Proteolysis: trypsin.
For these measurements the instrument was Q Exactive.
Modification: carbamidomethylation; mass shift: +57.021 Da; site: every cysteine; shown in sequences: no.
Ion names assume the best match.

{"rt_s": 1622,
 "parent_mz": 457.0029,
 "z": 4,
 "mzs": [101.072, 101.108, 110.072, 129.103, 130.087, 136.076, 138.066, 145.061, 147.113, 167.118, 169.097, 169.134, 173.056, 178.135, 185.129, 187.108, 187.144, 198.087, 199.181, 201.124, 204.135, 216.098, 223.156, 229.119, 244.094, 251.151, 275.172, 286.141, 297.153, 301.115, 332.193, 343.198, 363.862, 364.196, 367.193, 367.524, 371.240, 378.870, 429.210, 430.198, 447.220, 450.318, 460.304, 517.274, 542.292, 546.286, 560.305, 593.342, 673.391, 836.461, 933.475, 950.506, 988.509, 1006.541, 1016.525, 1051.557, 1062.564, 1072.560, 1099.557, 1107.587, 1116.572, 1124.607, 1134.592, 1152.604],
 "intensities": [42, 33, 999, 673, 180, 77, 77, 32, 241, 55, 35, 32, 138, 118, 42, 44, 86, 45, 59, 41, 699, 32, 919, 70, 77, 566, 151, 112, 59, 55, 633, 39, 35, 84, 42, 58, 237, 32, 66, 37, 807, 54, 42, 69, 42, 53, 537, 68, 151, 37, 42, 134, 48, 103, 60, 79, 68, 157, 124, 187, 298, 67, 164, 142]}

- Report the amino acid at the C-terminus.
  Lysine, i.e. K.

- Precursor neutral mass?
  Neutral mass = 4 × (m/z − 1.00728) = 1823.982 Da.

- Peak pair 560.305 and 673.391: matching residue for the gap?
  A gap of 113.086 fits leucine or isoleucine (L/I), residue mass 113.084.

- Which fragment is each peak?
  147.11 [y1 +K], 204.14 [y2 +G], 275.17 [y3 +A], 332.19 [y4 +G], 447.22 [y5 +D], 560.31 [y6 +I], 673.39 [y7 +I], 251.15 [b2 +HI], 593.34 [b5 +KVD], 836.46 [b7 +KD], 950.51 [b8 +N], 1051.56 [b9 +T], 1152.60 [b10 +T], 129.10 [y1-H2O], 130.09 [y1-NH3], 187.11 [y2-NH3], 429.21 [y5-H2O], 430.20 [y5-NH3], 542.29 [y6-H2O], 460.30 [b4-H2O], 933.48 [b8-NH3], 517.27 [b9-H2O++], 1134.59 [b10-H2O], 223.16 [a2], 1124.61 [a10], 145.06 [int DG-CO], 173.06 [int DG], 198.09 [int NT-H2O], 201.12 [int ID-CO], 216.10 [int NT], 229.12 [int ID], 244.09 [int DGA], 286.14 [int IDG], 301.12 [int DGAG], 343.20 [int KVD], 101.11 [imm(K)], 110.07 [imm(H)]

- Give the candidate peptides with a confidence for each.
  HIKVDKDNTTIIDGAGK
Estimated confidence: 99%
Not ruled out: nothing close

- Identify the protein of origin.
  Chaperonin GroEL (groL, A0A0B7GQ81, Treponema phagedenis), residues 321 to 337.